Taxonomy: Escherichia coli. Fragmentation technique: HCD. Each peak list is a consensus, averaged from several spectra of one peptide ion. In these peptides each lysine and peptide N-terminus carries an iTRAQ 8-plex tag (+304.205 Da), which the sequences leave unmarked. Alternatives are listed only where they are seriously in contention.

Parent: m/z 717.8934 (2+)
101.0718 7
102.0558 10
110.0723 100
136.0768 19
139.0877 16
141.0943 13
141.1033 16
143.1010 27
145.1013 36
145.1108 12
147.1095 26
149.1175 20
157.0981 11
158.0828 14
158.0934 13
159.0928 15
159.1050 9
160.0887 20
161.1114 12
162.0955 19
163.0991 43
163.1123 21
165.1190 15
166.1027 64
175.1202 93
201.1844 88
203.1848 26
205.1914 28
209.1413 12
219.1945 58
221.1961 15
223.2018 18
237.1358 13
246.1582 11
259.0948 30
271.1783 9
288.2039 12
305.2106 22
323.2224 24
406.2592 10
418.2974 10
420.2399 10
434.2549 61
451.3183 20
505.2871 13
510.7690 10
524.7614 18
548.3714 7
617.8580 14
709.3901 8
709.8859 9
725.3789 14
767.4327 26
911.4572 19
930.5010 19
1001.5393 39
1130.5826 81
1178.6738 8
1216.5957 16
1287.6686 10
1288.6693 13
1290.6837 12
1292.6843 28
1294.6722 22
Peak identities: 110.0723 immonium H; 175.1202 y1; 434.2549 b1; 1001.5393 y8; 767.4327 y6; 305.2106 intact tag; 930.5010 y7; 136.0768 immonium Y; 911.4572 b5; 524.7614 b6 2+; 159.0928 immonium W; 725.3789 b4; 505.2871 b2; 158.0934 y1-NH3; 288.2039 y2; 102.0558 immonium E; 406.2592 a1; 271.1783 y2-NH3; 709.8859 parent-NH3 2+ iso1; 709.3901 parent-NH3 2+
Matches: {"EAYGWHVIR": "99%"}
Theoretical neutral mass: 1433.7722 Da; Bond coverage: 8 of 8; Protein match: Transketolase 1 (tktA, P27302); Residues: 206-214; Taxon: Escherichia coli